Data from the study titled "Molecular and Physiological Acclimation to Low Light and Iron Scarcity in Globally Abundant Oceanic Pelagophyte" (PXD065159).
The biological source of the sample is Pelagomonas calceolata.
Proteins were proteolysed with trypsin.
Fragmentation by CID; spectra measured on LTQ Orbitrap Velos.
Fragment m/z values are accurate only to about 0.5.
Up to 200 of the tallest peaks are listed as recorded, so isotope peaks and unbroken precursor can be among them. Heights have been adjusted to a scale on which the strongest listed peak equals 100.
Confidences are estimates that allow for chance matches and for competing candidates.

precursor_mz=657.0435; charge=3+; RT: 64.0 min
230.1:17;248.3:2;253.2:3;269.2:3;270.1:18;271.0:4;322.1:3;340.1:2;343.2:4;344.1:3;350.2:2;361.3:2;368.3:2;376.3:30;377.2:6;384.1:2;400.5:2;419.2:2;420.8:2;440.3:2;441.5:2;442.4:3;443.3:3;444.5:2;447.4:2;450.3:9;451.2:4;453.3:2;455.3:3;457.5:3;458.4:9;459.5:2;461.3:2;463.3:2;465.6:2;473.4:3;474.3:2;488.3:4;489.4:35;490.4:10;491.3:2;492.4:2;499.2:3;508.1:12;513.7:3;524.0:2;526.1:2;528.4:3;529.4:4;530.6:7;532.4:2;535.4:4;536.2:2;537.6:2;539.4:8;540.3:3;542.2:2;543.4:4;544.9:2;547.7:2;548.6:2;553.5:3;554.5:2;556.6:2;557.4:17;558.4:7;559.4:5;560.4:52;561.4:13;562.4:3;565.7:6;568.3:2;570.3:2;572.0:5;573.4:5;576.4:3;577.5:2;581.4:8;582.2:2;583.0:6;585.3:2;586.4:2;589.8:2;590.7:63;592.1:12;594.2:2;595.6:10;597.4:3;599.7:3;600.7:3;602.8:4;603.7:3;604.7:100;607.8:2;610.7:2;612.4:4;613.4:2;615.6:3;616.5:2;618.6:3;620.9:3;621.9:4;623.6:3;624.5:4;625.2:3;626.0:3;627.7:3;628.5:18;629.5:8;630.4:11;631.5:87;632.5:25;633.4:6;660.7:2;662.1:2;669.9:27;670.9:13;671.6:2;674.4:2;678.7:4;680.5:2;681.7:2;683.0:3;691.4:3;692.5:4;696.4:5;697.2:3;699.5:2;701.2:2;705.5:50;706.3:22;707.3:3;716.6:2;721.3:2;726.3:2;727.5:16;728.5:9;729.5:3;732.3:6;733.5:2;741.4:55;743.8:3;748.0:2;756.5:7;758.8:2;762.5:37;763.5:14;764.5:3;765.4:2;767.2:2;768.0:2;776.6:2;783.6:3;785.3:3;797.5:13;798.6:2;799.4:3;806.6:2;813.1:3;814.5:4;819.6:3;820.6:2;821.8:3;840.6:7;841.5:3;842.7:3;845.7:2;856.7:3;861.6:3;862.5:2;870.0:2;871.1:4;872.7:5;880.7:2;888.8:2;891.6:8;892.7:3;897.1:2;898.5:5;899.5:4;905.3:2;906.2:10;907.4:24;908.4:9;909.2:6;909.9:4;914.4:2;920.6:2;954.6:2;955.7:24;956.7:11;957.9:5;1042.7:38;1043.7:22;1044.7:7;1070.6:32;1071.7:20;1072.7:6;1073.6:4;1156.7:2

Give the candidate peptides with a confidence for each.
(tmt)-IDAVVLDDHMAALK(tmt) (prob. 99%)

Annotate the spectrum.
mz,ion
376.3,y1
377.2,y1+i
450.3,y6^2
458.4,b2
459.5,b2+i
489.4,y2
490.4,y2+i
508.1,y7^2
529.4,b3
560.4,y3
561.4,y3+i
595.6,b9-H2O^2
604.7,b9^2
628.5,b4
629.5,b4+i
631.5,y4
632.5,y4+i
669.9,b10^2
705.5,b11^2
727.5,b5
728.5,b5+i
741.4,b12^2
762.5,y5
763.5,y5+i
797.5,b13^2
840.6,b6
841.5,b6+i
955.7,b7
956.7,b7+i
1070.6,b8
1071.7,b8+i

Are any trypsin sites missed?
Count: 0.

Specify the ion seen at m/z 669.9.
What appears at m/z 669.9 is b10^2, namely the first 10 residues (IDAVVLDDHM), charge 2+.

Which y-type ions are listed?
y1, y2, y3, y4, y5, y6 and y7.